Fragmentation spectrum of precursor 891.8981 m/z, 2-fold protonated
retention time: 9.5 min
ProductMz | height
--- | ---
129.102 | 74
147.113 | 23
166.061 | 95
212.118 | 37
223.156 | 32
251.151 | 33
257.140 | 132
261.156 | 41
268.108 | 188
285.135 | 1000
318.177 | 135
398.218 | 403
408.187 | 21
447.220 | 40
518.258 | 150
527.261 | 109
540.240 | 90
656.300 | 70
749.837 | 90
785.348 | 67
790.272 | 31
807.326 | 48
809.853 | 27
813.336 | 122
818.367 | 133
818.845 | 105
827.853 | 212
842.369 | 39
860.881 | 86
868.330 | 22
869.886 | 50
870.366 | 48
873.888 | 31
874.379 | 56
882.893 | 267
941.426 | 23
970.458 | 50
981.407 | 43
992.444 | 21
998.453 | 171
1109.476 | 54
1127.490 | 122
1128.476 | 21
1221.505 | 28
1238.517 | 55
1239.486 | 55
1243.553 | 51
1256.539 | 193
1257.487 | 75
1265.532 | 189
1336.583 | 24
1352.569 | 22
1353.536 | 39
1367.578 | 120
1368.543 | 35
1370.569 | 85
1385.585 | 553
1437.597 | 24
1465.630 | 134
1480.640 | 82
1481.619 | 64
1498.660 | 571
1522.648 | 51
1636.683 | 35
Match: FHIEEEGKGTDAEGNK with a sodium ion in place of a proton (+21.982 Da) (unlocalised)
Confidence: very likely, 90%
Taxon: Sordaria macrospora
Measured neutral mass: 1781.782 Da
Interpreted peaks: 147.11 = y1; 261.16 = y2; 318.18 = y3; 447.22 = y4; 518.26 = y5; 813.34 = y8; 941.43 = y9; 998.45 = y10; 1127.49 = y11; 1256.54 = y12; 1385.59 = y13; 1498.66 = y14; 749.84 = y14^2; 818.37 = y15^2; 285.14 = b2; 398.22 = b3; 527.26 = b4; 656.30 = b5; 785.35 = b6; 842.37 = b7; 970.46 = b8; 1265.53 = b11; 1336.58 = b12; 1465.63 = b13; 1522.65 = b14; 1636.68 = b15; 818.85 = b15^2; 129.10 = y1-H2O; 1109.48 = y11-H2O; 1238.52 = y12-H2O; 1367.58 = y13-H2O; 1368.54 = y13-NH3; 1480.64 = y14-H2O; 257.14 = a2; 882.89 = precursor-H2O^2; 223.16 = int HI-CO; 251.15 = int HI

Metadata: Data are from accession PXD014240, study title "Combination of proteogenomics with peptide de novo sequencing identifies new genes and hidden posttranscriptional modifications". Species sampled: Sordaria macrospora. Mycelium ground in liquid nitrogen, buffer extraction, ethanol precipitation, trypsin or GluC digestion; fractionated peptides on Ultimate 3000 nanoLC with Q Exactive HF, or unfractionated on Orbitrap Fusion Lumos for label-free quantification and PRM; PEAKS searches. Sample details: strain: R19027 (wild type); genotype: wild type; genome: PRJNA391581; material: mycelium; time: 7 days; medium: BMM liquid medium; method: trypsin digestion, pH 8. The protease used was trypsin.